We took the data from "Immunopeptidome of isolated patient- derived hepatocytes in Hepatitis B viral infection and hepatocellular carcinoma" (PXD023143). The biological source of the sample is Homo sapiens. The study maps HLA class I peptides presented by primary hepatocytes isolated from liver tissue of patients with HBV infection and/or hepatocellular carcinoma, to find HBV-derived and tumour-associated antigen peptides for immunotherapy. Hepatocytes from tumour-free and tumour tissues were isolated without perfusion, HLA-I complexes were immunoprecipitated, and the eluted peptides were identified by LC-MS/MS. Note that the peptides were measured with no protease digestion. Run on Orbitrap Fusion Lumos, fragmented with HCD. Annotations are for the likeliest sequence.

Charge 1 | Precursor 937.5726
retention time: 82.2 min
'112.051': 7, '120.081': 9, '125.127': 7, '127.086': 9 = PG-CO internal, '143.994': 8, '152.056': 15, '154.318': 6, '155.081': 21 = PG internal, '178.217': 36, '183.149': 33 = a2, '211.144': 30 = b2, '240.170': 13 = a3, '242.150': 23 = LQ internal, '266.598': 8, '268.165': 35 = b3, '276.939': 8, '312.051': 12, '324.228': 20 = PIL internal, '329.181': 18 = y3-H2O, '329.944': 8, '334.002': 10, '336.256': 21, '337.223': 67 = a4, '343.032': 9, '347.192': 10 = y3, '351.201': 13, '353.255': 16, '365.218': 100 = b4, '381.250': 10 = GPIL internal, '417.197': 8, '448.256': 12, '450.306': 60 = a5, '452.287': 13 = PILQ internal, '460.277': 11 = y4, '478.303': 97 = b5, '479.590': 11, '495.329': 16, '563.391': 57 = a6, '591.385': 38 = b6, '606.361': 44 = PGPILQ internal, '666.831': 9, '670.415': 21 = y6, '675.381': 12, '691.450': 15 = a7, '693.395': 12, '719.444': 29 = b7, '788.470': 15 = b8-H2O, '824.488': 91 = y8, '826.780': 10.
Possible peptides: {"LPGPILQSI": "99%"}
Mods: none
Calculated monoisotopic mass: 936.5644 Da
Intensity explained: 76%
Bonds covered: 7 of 8
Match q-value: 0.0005
Protein's organism: Homo sapiens
Precursor neutral mass: 936.565 Da
Order taken from the database: S8-I9